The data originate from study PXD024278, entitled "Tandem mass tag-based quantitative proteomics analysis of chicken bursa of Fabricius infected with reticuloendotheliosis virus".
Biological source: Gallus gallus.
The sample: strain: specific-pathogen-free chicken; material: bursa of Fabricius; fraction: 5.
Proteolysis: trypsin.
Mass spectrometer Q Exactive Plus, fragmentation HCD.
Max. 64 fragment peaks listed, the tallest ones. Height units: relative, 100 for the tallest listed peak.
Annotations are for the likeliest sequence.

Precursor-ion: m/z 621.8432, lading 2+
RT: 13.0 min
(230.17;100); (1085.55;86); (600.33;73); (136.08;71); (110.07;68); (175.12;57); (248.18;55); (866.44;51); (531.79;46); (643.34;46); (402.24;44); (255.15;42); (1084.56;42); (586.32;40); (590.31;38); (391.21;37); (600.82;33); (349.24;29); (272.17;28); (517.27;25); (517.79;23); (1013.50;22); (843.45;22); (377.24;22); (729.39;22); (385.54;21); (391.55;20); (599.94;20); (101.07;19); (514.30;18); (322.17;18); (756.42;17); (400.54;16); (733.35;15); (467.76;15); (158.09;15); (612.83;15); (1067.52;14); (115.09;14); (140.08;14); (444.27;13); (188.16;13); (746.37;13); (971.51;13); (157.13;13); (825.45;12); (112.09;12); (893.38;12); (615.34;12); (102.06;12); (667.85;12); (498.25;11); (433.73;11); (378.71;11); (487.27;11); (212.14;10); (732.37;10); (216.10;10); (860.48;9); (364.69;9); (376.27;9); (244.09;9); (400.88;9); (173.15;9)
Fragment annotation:
  230.17 cleaved tag
  110.07 H immonium
  175.12 y1
  866.44 y7
  643.34 b3
  255.15 y2-17
  349.24 a1
  272.17 y2
  843.45 b5
  377.24 b1
  729.39 y6
  101.07 Q immonium
  514.30 b2
  756.42 b4
  158.09 y1-17
  612.83 precursor-18^2+
  971.51 b6
  112.09 R-17 immonium
  615.34 a3
  102.06 E immonium
  433.73 y7^2+
  378.71 b4^2+
Sequence: (+229.16)-FHELSQPR [firm, 99%]
Mods: a TMT 6/10/11-plex tag on the N-terminus | Elemental formula: C53[13C]4H88N15[15N]O15 | Bonds covered: 7 of 7 | From protein: C-Jun-amino-terminal kinase-interacting protein 4 (SPAG9, A0A8V1AMS4) | Species: Gallus gallus | Measured neutral mass: 1241.672 Da | Order not fixed by the main ion series: none